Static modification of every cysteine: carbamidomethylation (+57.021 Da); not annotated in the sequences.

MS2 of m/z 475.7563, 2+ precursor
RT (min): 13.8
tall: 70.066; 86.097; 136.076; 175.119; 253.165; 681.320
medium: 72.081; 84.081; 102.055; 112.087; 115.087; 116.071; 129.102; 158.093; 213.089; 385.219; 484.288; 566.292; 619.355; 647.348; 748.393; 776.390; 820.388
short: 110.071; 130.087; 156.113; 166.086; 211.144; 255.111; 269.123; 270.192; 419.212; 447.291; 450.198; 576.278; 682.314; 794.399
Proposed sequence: IRDVYER
Probability: 0.99
Modifications: none
Elemental formula: C41H67N13O13
Calculated monoisotopic mass: 949.4981 Da
Precursor mass error: -0.1 ppm
Matched intensity: 71%
Bond coverage: 6 of 6
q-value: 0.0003
From protein: Histidine--tRNA ligase (hisS, N0B5Y4)
Observed mass: 949.498 Da
Residues the ladder does not order: none
Peak identities: V immonium (72.081); L/I immonium (86.097); E immonium (102.055); R-NH3 immonium (112.087); Y immonium (136.076); y1-NH3 (158.093); y1 (175.119); b2-NH3 (253.165); b2 (270.192); b3 (385.219); y6++ (419.212); y3-NH3 (450.198); b4 (484.288); y4 (566.292); a5 (619.355); b5 (647.348); y5 (681.320); a6 (748.393); b6 (776.390); y6-NH3 (820.388)

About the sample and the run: The sample originates from Hyphomicrobium sp. MC8b. Sample conditions: strain: MC8b; material: cells; medium: mineral minimal medium; time: exponential phase; genome: PRJEB40967. Digestion: trypsin. Measured on Q Exactive HF.